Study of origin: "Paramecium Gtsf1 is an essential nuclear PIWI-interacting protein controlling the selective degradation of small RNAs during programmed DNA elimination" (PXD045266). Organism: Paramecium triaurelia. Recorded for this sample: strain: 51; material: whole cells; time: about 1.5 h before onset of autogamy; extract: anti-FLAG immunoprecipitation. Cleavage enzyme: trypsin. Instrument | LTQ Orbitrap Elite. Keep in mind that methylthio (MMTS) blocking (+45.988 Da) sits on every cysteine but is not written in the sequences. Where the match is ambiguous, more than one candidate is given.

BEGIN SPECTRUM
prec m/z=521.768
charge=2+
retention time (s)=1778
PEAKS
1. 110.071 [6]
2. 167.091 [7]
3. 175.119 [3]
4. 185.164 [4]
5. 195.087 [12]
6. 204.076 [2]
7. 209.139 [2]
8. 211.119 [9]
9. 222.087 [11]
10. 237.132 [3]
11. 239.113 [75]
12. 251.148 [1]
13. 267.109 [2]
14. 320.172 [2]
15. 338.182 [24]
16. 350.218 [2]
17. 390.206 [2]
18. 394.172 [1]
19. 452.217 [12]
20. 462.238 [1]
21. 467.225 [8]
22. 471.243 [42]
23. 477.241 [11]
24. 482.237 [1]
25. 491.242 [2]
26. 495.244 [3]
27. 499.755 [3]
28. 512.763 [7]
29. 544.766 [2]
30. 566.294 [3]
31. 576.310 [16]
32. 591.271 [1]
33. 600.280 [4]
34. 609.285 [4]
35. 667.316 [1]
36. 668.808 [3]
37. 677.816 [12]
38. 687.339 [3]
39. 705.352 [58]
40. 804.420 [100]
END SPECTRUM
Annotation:
H immonium: 110.071
y1: 175.119
a2: 211.119
b2: 239.113
b3-H2O: 320.172
b3: 338.182
y3: 390.206
y8-H2O^2: 462.238
b4: 467.225
y8^2: 471.243
y4: 477.241
parent-H2O^2: 512.763
b5: 566.294
y5: 576.310
y6-H2O: 687.339
y6: 705.352
y7: 804.420
Interpretation: THVEVSSQR
Estimated probability: 0.99
Alternative assignments: none close
PTMs: none
Chemical formula: C42H71N15O16
Monoisotopic mass: 1041.5203 Da
Intensity explained: 80%
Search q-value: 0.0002
Neutral mass: 1041.521 Da
Stretches of unproven order: S7-Q8